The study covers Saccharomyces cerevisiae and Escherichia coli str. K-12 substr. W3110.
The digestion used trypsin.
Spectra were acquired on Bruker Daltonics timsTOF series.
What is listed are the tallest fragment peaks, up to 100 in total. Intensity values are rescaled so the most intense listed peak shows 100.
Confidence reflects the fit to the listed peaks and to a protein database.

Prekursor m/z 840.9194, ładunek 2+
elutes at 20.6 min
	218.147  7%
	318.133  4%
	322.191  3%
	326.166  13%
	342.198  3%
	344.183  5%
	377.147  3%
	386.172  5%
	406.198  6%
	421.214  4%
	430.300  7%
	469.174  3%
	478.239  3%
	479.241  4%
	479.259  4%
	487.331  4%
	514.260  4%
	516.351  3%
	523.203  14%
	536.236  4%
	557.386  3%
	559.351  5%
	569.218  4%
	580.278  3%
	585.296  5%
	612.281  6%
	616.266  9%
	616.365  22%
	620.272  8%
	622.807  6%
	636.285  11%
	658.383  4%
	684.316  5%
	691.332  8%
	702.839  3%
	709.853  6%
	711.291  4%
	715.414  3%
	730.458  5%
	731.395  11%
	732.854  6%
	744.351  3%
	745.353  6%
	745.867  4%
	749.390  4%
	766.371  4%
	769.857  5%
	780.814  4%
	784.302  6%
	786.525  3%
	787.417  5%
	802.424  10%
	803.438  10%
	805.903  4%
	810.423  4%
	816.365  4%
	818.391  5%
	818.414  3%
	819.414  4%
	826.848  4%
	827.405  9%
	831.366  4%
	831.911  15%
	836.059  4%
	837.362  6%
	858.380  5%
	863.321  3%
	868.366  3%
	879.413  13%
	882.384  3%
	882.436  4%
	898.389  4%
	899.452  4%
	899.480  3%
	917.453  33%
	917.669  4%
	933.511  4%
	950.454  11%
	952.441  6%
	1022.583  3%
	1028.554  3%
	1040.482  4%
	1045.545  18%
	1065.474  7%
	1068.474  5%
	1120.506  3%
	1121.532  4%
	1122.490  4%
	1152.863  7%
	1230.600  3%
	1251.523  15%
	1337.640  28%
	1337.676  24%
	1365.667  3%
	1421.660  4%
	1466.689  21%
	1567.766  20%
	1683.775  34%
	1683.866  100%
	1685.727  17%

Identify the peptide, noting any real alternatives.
{"ITEYEKDAN[+0.9840]GELVAK": "99%"}

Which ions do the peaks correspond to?
y2 218.147 | b3-18 326.166 | int(ELV) 342.198 | b3 344.183 | y4 430.300 | int(TEYE) 523.203 | int(YEKD) 536.236 | y5 559.351 | y6 616.365 | b5 636.285 | y7 731.395 | y8 802.424 | p-18(2+) 831.911 | b7 879.413 | y9-18 899.452 | y9 917.453 | b8 950.454 | y10 1045.545 | b9 1065.474 | b10 1122.490 | b11 1251.523 | y12 1337.676 | y13 1466.689 | y14 1567.766

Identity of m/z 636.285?
m/z 636.285 is assigned as b5, that is, the first 5 residues (ITEYE), charge 1+.